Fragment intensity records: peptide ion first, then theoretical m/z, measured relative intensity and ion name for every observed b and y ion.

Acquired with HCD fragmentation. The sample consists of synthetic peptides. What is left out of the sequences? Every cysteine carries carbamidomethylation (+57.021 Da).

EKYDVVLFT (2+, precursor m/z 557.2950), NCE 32
120.066/667 = y1+,
258.145/152 = b2+,
267.134/999 = y2+,
367.690/16 = b6++,
380.218/24 = y3+,
421.208/89 = b3+,
424.232/11 = b7++,
536.235/144 = b4+,
635.304/273 = b5+,
734.372/494 = b6+,
847.456/467 = b7+,
994.524/45 = b8+

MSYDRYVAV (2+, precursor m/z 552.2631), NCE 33
118.086/520 = y1+,
189.123/384 = y2+,
219.080/165 = b2+,
607.356/128 = y5+,
722.383/192 = y6+,
816.334/312 = b6+,
885.446/714 = y7+,
915.403/269 = b7+,
972.479/999 = y8+,
986.440/171 = b8+

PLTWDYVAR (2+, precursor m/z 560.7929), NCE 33
175.119/143 = y1+,
211.144/449 = b2+,
246.156/36 = y2+,
312.161/23 = y5++,
312.192/161 = b3+,
345.224/29 = y3+,
508.288/228 = y4+,
613.298/18 = b5+,
623.315/253 = y5+,
809.394/355 = y6+,
910.442/999 = y7+,
1023.526/267 = y8+

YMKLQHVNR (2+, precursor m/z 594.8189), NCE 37
175.119/240 = y1+,
289.162/142 = y2+,
295.111/59 = b2+,
383.720/46 = y6++,
388.230/185 = y3+,
447.767/358 = y7++,
513.287/127 = y8++,
525.289/564 = y4+,
536.290/221 = b4+,
653.348/833 = y5+,
766.432/999 = y6+,
894.527/660 = y7+,
1025.567/108 = y8+